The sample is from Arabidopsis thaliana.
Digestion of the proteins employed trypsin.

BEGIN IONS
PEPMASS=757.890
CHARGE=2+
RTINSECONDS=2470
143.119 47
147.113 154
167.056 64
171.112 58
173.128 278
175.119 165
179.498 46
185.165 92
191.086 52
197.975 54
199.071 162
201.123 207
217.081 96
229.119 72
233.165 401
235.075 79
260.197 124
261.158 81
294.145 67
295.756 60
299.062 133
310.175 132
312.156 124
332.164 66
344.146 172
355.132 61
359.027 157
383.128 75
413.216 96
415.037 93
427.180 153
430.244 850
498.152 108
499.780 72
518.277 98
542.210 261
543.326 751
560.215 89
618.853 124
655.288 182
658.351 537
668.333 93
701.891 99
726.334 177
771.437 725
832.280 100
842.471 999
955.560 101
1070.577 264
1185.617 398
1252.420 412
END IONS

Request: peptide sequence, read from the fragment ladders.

With a charge of 2+, the precursor at m/z 757.890 amounts to 1513.765 Da as a neutral molecule.

For the y series, read from the C-terminus and start from water plus a proton (19.018):
y1 175.119: +156.101 = R
y 430.244: +255.125 = residues left unassigned
y 543.326: +113.082 = L/I
y 658.351: +115.025 = D
y 771.437: +113.086 = L/I
y 842.471: +71.034 = A
y 955.560: +113.089 = L/I
y 1070.577: +115.017 = D
y 1185.617: +115.040 = D
Subtracting the last y ion from MH+: 329.16 = residues left unassigned

b series, N-terminal end first, starting from the mass of a proton (1.007):
b2 217.081: +216.074 = a gap that may be C + L/I, or D + T, or E + S (this step gives no order)
b 560.215: +343.134 = residues left unassigned

Joining the ladders at b 217.081 and y 1185.617: 113.08 = L/I

That gives (216.074 Da)LDDLALDL(255.125 Da)R; these steps do not settle the rest. L stands for leucine or isoleucine, which have the same mass.

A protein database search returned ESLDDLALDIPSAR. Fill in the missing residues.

ES accounts for the 216.074 gap (calc. 216.075).
PSA accounts for the 255.125 gap (calc. 255.122).
The whole peptide comes to 1513.762 Da, against 1513.765 measured.

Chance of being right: 0.99
Ions assigned:
y8 842.471
y4 430.244
y5 543.326
y7 771.437
y6 658.351
y11 1185.617
internal-SL-CO 173.128
y10 1070.577
b5-H2O 542.210
internal-SL 201.123
b6-H2O 655.288
b7-H2O 726.334
internal-LDD 344.146
y1 175.119
b2-H2O 199.071
b4-H2O 427.180
b3-H2O 312.156
y9 955.560
b2 217.081
y4-NH3 413.216
b5 560.215
internal-LD 229.119